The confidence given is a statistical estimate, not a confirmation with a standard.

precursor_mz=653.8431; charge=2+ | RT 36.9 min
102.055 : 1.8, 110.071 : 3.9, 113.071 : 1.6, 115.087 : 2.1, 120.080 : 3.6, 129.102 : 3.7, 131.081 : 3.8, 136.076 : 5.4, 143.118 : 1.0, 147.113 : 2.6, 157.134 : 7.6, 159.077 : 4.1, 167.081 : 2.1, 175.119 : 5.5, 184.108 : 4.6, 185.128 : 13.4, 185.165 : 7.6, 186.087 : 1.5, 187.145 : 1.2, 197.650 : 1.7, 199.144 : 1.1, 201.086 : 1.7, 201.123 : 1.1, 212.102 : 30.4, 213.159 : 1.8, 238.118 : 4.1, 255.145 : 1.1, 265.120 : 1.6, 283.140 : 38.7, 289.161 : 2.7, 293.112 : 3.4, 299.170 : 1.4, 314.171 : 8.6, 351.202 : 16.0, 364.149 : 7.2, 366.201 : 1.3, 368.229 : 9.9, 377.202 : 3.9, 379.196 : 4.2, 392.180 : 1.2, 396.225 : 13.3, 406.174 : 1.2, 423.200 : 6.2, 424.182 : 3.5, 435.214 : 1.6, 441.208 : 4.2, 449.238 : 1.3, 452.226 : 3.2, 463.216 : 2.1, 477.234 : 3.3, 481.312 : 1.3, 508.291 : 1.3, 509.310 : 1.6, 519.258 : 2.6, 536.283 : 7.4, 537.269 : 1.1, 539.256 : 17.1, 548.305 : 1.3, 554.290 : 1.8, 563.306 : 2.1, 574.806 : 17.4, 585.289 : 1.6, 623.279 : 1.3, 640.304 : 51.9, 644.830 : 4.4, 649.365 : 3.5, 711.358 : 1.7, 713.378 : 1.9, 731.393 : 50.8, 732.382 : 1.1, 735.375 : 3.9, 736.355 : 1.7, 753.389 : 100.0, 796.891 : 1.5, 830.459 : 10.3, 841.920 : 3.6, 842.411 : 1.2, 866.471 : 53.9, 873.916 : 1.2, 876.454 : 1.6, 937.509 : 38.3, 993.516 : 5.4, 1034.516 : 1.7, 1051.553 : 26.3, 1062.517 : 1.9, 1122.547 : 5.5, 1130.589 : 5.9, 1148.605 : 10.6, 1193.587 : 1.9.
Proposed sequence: GTPNAILTSYNR
Probability correct: 0.99
Other contenders: nothing close
Modifications: none; Error: +3.0 ppm; Intensity explained: 68%; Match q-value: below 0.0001; Precursor neutral mass: 1305.672 Da; Order taken from the database: G1-T2
Identified fragments: y6 (753.389), y7 (866.471), y5 (640.304), internal PNA (283.140), y8 (937.509), internal PN (212.102), y9 (1051.553), y10++ (574.806), y4 (539.256), internal PNAI (396.225), y10 (1148.605), b6-H2O (536.283), b5-H2O (423.200), y10-H2O (1130.589), y1 (175.119), imm. Y (136.076), internal PN-CO (184.108), precursor-H2O++ (644.830), b5 (441.208), b3-H2O (238.118), b2 (159.077), y6-H2O (735.375), y6++ (377.202), a2 (131.081), b7-H2O (649.365), b5-NH3 (424.182), y3 (452.226), y2 (289.161), b6 (554.290), y6-NH3 (736.355), internal PNAIL (509.310), internal NA (186.087), internal NAI (299.170), y5-NH3 (623.279), b6-NH3 (537.269)
Likely interfering peptide: IAEYVPASVTEK/2 at m/z 653.85, with y1 (147.113), b2 (185.128), b3 (314.171), b4 (477.234), y5 (563.306), y7 (731.393), y8 (830.459)

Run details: The sample material stems from Sordaria macrospora. Sample details: strain: R19027 (wild type); genotype: wild type; genome: PRJNA391581; material: mycelium; time: 7 days; medium: BMM liquid medium; method: trypsin digestion, pH 8. The protease here was trypsin.